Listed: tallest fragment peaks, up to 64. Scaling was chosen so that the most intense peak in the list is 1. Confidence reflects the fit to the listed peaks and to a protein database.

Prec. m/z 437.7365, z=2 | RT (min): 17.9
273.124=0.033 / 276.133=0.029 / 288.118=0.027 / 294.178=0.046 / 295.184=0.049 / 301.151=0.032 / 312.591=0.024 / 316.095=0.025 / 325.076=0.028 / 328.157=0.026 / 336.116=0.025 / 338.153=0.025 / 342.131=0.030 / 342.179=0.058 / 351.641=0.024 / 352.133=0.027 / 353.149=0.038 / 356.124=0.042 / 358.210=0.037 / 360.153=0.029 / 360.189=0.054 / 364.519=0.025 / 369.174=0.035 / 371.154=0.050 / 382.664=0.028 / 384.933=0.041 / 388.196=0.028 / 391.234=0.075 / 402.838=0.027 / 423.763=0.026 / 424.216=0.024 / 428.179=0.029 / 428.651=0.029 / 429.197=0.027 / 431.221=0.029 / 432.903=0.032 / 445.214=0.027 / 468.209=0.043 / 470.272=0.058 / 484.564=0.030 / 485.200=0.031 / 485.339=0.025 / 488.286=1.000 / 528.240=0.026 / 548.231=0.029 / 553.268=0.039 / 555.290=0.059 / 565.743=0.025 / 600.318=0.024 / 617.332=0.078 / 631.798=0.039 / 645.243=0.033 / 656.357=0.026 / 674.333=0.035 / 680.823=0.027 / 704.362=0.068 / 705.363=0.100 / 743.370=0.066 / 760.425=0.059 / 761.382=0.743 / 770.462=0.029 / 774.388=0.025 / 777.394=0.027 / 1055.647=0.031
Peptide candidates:
- IGSEPPFK [0.99]
Modified residues: none
Formula: C41H63N9O12
Explained intensity: 57%
Bonds covered: 6 of 7
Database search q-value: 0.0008
Precursor neutral mass: 873.458 Da
Order not fixed by the main ion series: F7-K8
What each peak is:
273.124=0.033 = ? / 276.133=0.029 = ? / 288.118=0.027 = ? / 294.178=0.046 = y(2) / 295.184=0.049 = ? / 301.151=0.032 = ? / 312.591=0.024 = ? / 316.095=0.025 = ? / 325.076=0.028 = ? / 328.157=0.026 = ? / 336.116=0.025 = ? / 338.153=0.025 = ? / 342.131=0.030 = ? / 342.179=0.058 = internal PPF / 351.641=0.024 = ? / 352.133=0.027 = ? / 353.149=0.038 = ? / 356.124=0.042 = ? / 358.210=0.037 = ? / 360.153=0.029 = ? / 360.189=0.054 = ? / 364.519=0.025 = ? / 369.174=0.035 = b(4)-18 / 371.154=0.050 = internal GSEP / 382.664=0.028 = ? / 384.933=0.041 = ? / 388.196=0.028 = ? / 391.234=0.075 = y(3) / 402.838=0.027 = ? / 423.763=0.026 = ? / 424.216=0.024 = ? / 428.179=0.029 = ? / 428.651=0.029 = ? / 429.197=0.027 = ? / 431.221=0.029 = ? / 432.903=0.032 = ? / 445.214=0.027 = ? / 468.209=0.043 = ? / 470.272=0.058 = y(4)-18 / 484.564=0.030 = ? / 485.200=0.031 = ? / 485.339=0.025 = ? / 488.286=1.000 = y(4) / 528.240=0.026 = ? / 548.231=0.029 = ? / 553.268=0.039 = ? / 555.290=0.059 = ? / 565.743=0.025 = ? / 600.318=0.024 = ? / 617.332=0.078 = y(5) / 631.798=0.039 = ? / 645.243=0.033 = ? / 656.357=0.026 = ? / 674.333=0.035 = ? / 680.823=0.027 = ? / 704.362=0.068 = y(6) / 705.363=0.100 = ? / 743.370=0.066 = y(7)-18 / 760.425=0.059 = ? / 761.382=0.743 = y(7) / 770.462=0.029 = ? / 774.388=0.025 = ? / 777.394=0.027 = ? / 1055.647=0.031 = ?

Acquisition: The mass spectrometer used for acquisition was timsTOF Pro.